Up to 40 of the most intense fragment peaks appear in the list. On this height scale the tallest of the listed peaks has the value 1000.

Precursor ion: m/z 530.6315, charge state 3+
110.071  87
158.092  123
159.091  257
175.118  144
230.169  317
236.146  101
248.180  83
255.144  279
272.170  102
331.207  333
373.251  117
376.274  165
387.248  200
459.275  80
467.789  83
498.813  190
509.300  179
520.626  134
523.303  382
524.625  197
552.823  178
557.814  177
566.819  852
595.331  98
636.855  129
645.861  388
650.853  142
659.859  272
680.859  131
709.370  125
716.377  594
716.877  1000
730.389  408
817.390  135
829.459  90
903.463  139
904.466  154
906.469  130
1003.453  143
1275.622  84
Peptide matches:
- [TMT6plex]-K[TMT6plex]GESGQSWPR | 0.99
Modified residues: a TMT 6/10/11-plex tag on the N-terminus and a TMT 6/10/11-plex tag on K1
Calculated mass: 1588.8727 Da
Matched intensity: 43%
Cleavages seen: 7 of 9
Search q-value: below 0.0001
Residues whose order the peaks leave open: G2-E3, S4-G5
Annotated peaks: 158.09 y1-NH3, 159.09 immonium W, 175.12 y1, 230.17 cleaved tag, 255.14 y2-NH3, 272.17 y2, 387.25 b3^2, 459.28 b5^2, 523.30 b6^2, 524.63 parent-H2O^3, 557.81 b7-H2O^2, 566.82 b7^2, 650.85 b8-H2O^2, 659.86 b8^2, 817.39 y7, 1003.45 y9

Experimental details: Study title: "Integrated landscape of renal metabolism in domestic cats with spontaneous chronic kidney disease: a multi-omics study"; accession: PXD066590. Organism of origin: Felis catus. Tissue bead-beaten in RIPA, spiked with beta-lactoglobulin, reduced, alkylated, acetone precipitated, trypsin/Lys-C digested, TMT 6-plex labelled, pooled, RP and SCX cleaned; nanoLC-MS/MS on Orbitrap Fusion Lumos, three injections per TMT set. The sample: material: kidney cortex. The digest was prepared with trypsin. Run on Orbitrap Fusion Lumos.